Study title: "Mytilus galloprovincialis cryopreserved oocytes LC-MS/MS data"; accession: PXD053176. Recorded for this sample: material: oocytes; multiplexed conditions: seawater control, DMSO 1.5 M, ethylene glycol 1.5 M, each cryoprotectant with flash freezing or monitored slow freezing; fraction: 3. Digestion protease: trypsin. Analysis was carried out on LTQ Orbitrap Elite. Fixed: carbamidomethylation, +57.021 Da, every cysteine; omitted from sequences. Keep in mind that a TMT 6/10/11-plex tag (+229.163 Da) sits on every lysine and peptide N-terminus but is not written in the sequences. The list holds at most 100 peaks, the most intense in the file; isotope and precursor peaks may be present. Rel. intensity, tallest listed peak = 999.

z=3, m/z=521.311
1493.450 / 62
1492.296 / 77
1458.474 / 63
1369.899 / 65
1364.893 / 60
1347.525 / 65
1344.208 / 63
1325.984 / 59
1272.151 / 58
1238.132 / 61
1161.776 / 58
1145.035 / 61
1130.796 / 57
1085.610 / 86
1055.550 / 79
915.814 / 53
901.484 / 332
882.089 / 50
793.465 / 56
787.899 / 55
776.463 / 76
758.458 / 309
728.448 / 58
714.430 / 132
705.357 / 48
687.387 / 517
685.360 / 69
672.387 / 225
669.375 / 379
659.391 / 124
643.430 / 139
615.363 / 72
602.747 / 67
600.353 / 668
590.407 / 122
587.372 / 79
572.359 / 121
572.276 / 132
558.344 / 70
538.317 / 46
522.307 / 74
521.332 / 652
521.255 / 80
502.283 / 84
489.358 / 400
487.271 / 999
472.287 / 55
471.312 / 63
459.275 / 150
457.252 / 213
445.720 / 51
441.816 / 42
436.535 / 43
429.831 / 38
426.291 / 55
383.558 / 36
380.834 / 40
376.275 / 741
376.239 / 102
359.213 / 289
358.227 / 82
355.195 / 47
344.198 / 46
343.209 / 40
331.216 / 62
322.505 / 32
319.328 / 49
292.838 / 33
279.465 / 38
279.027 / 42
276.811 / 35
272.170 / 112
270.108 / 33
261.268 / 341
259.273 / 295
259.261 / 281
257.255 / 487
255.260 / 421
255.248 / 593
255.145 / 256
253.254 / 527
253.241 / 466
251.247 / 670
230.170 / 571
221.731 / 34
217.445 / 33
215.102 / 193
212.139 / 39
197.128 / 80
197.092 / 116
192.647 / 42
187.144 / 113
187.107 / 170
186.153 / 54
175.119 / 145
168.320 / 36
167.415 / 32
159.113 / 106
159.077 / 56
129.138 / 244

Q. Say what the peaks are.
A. y1 = 376.275, y2 = 489.358, y3 = 590.407, y5 = 776.463, b1 = 359.213, b2 = 487.271, b3 = 600.353, b4 = 687.387, b6 = 901.484, y4-18 = 643.430, y5-18 = 758.458, b4-18 = 669.375, b8-18 = 1055.550, a1 = 331.216, a2 = 459.275, a3 = 572.359, a4 = 659.391, intact tag = 230.170, reporter = 129.138

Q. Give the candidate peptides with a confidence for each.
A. EQLSVDATLK
Estimated confidence: 0.99

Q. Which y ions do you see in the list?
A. y1, y2, y3 and y5.

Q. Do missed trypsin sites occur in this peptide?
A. None present.

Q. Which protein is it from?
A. Vitellinogen open beta-sheet domain-containing protein (MGAL_10B011716, A0A8B6HL13), residues 884 to 893; it is shared, with other genes numbering 1.

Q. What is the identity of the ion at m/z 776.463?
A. For m/z 776.463, the assignment is y5: the last 5 residues (DATLK), charge 1+.